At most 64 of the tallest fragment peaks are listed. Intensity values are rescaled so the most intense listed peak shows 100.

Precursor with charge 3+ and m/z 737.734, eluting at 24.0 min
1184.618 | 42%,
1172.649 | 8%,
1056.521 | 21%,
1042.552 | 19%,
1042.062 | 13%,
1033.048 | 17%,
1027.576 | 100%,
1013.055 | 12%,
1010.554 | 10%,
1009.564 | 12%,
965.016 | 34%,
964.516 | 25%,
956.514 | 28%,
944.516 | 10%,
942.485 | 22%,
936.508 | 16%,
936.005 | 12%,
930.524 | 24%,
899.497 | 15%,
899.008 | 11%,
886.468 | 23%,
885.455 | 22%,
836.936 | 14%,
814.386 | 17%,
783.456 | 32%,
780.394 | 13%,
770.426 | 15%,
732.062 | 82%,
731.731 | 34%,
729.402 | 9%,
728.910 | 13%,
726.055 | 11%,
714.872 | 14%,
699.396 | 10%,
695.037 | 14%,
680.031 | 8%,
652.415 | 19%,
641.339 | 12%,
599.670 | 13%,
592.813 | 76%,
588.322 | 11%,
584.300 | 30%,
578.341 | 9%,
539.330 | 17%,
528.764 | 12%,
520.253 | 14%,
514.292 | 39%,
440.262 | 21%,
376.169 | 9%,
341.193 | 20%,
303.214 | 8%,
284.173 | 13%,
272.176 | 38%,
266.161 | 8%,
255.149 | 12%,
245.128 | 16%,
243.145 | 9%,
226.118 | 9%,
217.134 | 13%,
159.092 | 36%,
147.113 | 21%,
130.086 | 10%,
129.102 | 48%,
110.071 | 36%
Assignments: {"147.113": "y1 +K", "284.173": "y2 +H", "341.193": "y3 +G", "440.262": "y4 +V", "539.330": "y5 +V", "652.415": "y6 +L", "783.456": "y7 +M", "930.524": "y8 +F", "1027.576": "y9 +P", "514.292": "y9 2+", "578.341": "y10 2+ +K", "899.008": "y15 2+", "599.670": "y15 3+", "956.514": "y16 2+ +D", "1013.055": "y17 2+ +L", "814.386": "b6", "942.485": "b7 +K", "1056.521": "b8 +N", "528.764": "b8 2+", "1184.618": "b9 +K", "592.813": "b9 2+", "641.339": "b10 2+ +P", "714.872": "b11 2+ +F", "780.394": "b12 2+ +M", "836.936": "b13 2+ +L", "886.468": "b14 2+ +V", "936.005": "b15 2+ +V", "964.516": "b16 2+ +G", "1033.048": "b17 2+ +H", "129.102": "y1-H2O", "130.086": "y1-NH3", "266.161": "y2-H2O", "1010.554": "y9-NH3", "520.253": "b8-NH3 2+", "584.300": "b9-NH3 2+", "272.176": "a2", "731.731": "precursor-H2O 3+", "732.062": "precursor-NH3 3+", "217.134": "int PF-CO", "243.145": "int KN", "245.128": "int PF", "376.169": "int PFM", "588.322": "int PFMLV", "110.071": "H immonium", "159.092": "W immonium", "936.508": "b15 2+ isotope", "965.016": "b16 2+ isotope"}
Plausible peptides: {"WLDQRDKNKPFMLVVGHK": 0.99}
Modifications: none; Molecular formula: C101H159N29O25S; Monoisotopic mass: 2210.1783 Da; Matched intensity: 85%; Cleavages seen: 15 of 17; Precursor neutral mass: 2210.180 Da; Stretches of unproven order: Q4-D6

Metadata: The sample material stems from Akkermansia muciniphila ATCC BAA-835. Sample conditions: strain: MucT (ATCC BAA-835); material: cells; medium: basal medium; treatment: vehicle control; time: 21 h. The protein sample was treated with trypsin for digestion. Peptides were fragmented with HCD and the spectra were recorded on Orbitrap Exploris 480.